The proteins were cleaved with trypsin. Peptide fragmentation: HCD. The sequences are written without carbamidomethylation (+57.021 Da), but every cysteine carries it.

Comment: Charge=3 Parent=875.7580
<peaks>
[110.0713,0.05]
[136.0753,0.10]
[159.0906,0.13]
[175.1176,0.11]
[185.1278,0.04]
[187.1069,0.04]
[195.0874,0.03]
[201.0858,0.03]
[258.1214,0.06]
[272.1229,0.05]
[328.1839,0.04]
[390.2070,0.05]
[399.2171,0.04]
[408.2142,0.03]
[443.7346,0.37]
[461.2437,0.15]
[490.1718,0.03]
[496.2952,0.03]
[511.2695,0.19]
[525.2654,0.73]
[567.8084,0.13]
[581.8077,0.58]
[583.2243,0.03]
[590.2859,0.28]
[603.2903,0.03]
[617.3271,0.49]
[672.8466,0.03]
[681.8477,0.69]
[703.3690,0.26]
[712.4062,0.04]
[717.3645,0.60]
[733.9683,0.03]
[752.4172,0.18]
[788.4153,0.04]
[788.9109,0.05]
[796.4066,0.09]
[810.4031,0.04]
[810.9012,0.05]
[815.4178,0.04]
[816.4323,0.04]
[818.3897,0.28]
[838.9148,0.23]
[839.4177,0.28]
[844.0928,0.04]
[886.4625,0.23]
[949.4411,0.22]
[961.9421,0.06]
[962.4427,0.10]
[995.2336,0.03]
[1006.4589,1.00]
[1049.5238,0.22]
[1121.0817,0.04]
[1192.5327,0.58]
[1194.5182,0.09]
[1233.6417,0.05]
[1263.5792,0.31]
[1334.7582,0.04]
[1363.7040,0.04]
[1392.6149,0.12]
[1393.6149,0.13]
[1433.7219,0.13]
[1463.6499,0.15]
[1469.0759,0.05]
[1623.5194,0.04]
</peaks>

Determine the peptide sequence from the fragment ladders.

Charge 3+ and m/z 875.7580 put the neutral mass of the precursor at 2624.252 Da.

Start at 19.018 (water plus a proton) and follow the y series from the C-terminus:
y1 175.1176: +156.0998 = R
y3 390.2070: +215.0894 = possibly N + T, or Q + S (order not shown)
y4 461.2437: +71.0367 = A
y5 590.2859: +129.0422 = E
y6 703.3690: +113.0831 = L/I
y7 818.3897: +115.0207 = D
y8 949.4411: +131.0514 = M
y9 1006.4589: +57.0178 = G
y10 1192.5327: +186.0738 = W
y11 1263.5792: +71.0465 = A
y12 1392.6149: +129.0357 = E
y13 1463.6499: +71.0350 = A
MH+ exceeds the last y ion by 1161.61, corresponding to a stretch that the mass alone does not identify

b series read N-terminus first; origin at a proton (1.007):
b2 195.0874: +194.0801 = possibly G + H (order not shown)
b? 815.4178: +620.3304 = a stretch that the mass alone does not identify
b? 886.4625: +71.0447 = A
b? 1049.5238: +163.0613 = Y
b? 1233.6417: +184.1179 = possibly A + L/I (order not shown)
b? 1433.7219: +200.0802 = possibly A + E (order not shown)

The complement of y 1463.6499 lies 113.09 from b 1049.5238: L/I

These steps get as far as <194.0801><620.3304>AYLAEAWGMDLEA<215.0894>R, leaving the gaps open. Each L may be isoleucine.

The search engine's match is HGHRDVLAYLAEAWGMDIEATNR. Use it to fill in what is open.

Gap 194.0801 -> HG (194.080)
Gap 620.3304 -> HRDVL (620.339)
Gap 215.0894 -> TN (215.091)
Peptide mass: 2624.255 Da (calculated).

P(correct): 0.99
Fragment ions:
mz,ion
1006.4589,y(9)
525.2654,b(9)++
681.8477,b(12)++
717.3645,b(13)++
1192.5327,y(10)
581.8077,b(10)++
617.3271,b(11)++
443.7346,b(8)++
1263.5792,y(11)
590.2859,y(5)
839.4177,b(15)++ M+1
818.3897,y(7)
703.3690,y(6)
838.9148,b(15)++
886.4625,b(8)
949.4411,y(8)
1049.5238,b(9)
1463.6499,y(13)
461.2437,y(4)
1393.6149,y(12) M+1
1433.7219,b(13)
159.0906,immonium W
1392.6149,y(12)
175.1176,y(1)
136.0753,immonium Y
962.4427,b(17)++ M+1
961.9421,b(17)++
258.1214,AW internal
272.1229,AEA internal
810.9012,b(14)++ M+1
110.0713,immonium H
1233.6417,b(11)
390.2070,y(3)
810.4031,b(14)++
185.1278,LA internal
815.4178,b(7)
328.1839,DVL internal
195.0874,b(2)
490.1718,WGMD internal
201.0858,AE internal
672.8466,b(12)-H2O++
408.2142,b(7)++